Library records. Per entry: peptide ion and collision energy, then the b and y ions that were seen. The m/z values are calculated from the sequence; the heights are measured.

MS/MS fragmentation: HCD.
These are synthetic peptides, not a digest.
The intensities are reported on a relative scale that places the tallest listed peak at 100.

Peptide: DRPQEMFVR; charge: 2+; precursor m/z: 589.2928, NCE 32
mz 175.119 intens 21 (y1)
mz 272.135 intens 14 (b2)
mz 274.187 intens 1 (y2)
mz 421.256 intens 2 (y3)
mz 453.729 intens 19 (y7 2+)
mz 531.779 intens 100 (y8 2+)
mz 552.296 intens 8 (y4)
mz 626.289 intens 9 (b5)
mz 681.339 intens 6 (y5)
mz 757.330 intens 9 (b6)
mz 809.397 intens 4 (y6)
mz 904.398 intens 11 (b7)
mz 906.450 intens 42 (y7)
mz 1003.467 intens 9 (b8)

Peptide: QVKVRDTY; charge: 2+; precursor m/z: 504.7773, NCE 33
mz 182.081 intens 16 (y1)
mz 228.134 intens 5 (b2)
mz 283.129 intens 9 (y2)
mz 363.716 intens 4 (b6 2+)
mz 391.214 intens 13 (y6 2+)
mz 414.240 intens 22 (b7 2+)
mz 440.748 intens 5 (y7 2+)
mz 554.257 intens 25 (y4)
mz 653.325 intens 49 (y5)
mz 781.420 intens 100 (y6)
mz 880.489 intens 9 (y7)

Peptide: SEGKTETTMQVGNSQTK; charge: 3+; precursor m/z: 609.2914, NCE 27
mz 147.113 intens 6 (y1)
mz 217.082 intens 17 (b2)
mz 248.160 intens 5 (y2)
mz 367.196 intens 7 (y7 2+)
mz 376.219 intens 4 (y3)
mz 402.198 intens 4 (b4)
mz 417.696 intens 7 (b8 2+)
mz 431.225 intens 4 (y8 2+)
mz 463.251 intens 6 (y4)
mz 483.216 intens 5 (b9 2+)
mz 496.745 intens 4 (y9 2+)
mz 547.245 intens 23 (b10 2+)
mz 577.294 intens 9 (y5)
mz 596.779 intens 6 (b11 2+)
mz 632.289 intens 2 (b6)
mz 634.315 intens 100 (y6)
mz 733.384 intens 63 (y7)
mz 805.396 intens 10 (y15 2+)
mz 834.384 intens 32 (b8)
mz 861.442 intens 26 (y8)
mz 965.424 intens 16 (b9)
mz 992.483 intens 4 (y9)
mz 1093.483 intens 14 (b10)

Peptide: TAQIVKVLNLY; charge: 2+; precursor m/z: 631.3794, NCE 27
mz 173.092 intens 28 (b2)
mz 182.081 intens 82 (y1)
mz 295.165 intens 55 (y2)
mz 301.151 intens 54 (b3)
mz 409.208 intens 7 (y3)
mz 414.235 intens 27 (b4)
mz 427.279 intens 2 (b8 2+)
mz 484.300 intens 18 (b9 2+)
mz 513.303 intens 19 (b5)
mz 522.292 intens 3 (y4)
mz 540.842 intens 14 (b10 2+)
mz 545.337 intens 8 (y9 2+)
mz 621.361 intens 2 (y5)
mz 641.398 intens 3 (b6)
mz 740.466 intens 18 (b7)
mz 749.456 intens 28 (y6)
mz 848.524 intens 58 (y7)
mz 853.551 intens 25 (b8)
mz 961.608 intens 42 (y8)
mz 967.594 intens 100 (b9)
mz 1089.667 intens 12 (y9)

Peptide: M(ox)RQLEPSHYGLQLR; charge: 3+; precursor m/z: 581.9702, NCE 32
mz 175.119 intens 12 (y1)
mz 288.203 intens 3 (y2)
mz 304.144 intens 5 (b2)
mz 337.668 intens 7 (b5 2+)
mz 386.195 intens 3 (b6 2+)
mz 416.262 intens 7 (y3)
mz 432.202 intens 5 (b3)
mz 443.748 intens 49 (y7 2+)
mz 487.264 intens 5 (y8 2+)
mz 498.240 intens 23 (b8 2+)
mz 529.346 intens 10 (y4)
mz 535.791 intens 33 (y9 2+)
mz 545.286 intens 12 (b4)
mz 579.772 intens 7 (b9 2+)
mz 586.367 intens 100 (y5)
mz 600.312 intens 1 (y10 2+)
mz 608.282 intens 7 (b10 2+)
mz 664.824 intens 3 (b11 2+)
mz 674.329 intens 48 (b5)
mz 728.854 intens 4 (b12 2+)
mz 749.430 intens 96 (y6)
mz 858.414 intens 27 (b7)
mz 886.489 intens 12 (y7)
mz 973.521 intens 8 (y8)
mz 995.473 intens 3 (b8)
mz 1070.574 intens 7 (y9)

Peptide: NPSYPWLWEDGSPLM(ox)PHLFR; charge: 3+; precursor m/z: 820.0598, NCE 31
mz 175.119 intens 15 (y1)
mz 212.103 intens 46 (b2)
mz 286.669 intens 5 (y4 2+)
mz 299.135 intens 11 (b3)
mz 322.187 intens 16 (y2)
mz 335.195 intens 9 (y5 2+)
mz 408.713 intens 5 (y6 2+)
mz 435.271 intens 15 (y3)
mz 462.198 intens 6 (b4)
mz 465.255 intens 2 (y7 2+)
mz 513.781 intens 31 (y8 2+)
mz 557.297 intens 8 (y9 2+)
mz 572.330 intens 5 (y4)
mz 585.808 intens 2 (y10 2+)
mz 643.322 intens 6 (y11 2+)
mz 669.383 intens 100 (y5)
mz 707.843 intens 6 (y12 2+)
mz 800.882 intens 11 (y13 2+)
mz 816.419 intens 17 (y6)
mz 857.424 intens 6 (y14 2+)
mz 858.414 intens 17 (b7)
mz 929.503 intens 7 (y7)
mz 950.464 intens 4 (y15 2+)
mz 998.991 intens 24 (y16 2+)
mz 1026.555 intens 43 (y8)
mz 1080.522 intens 3 (y17 2+)
mz 1113.587 intens 8 (y9)
mz 1124.038 intens 2 (y18 2+)
mz 1170.609 intens 17 (y10)
mz 1285.636 intens 15 (y11)
mz 1414.678 intens 16 (y12)
mz 1600.758 intens 10 (y13)
mz 1713.842 intens 3 (y14)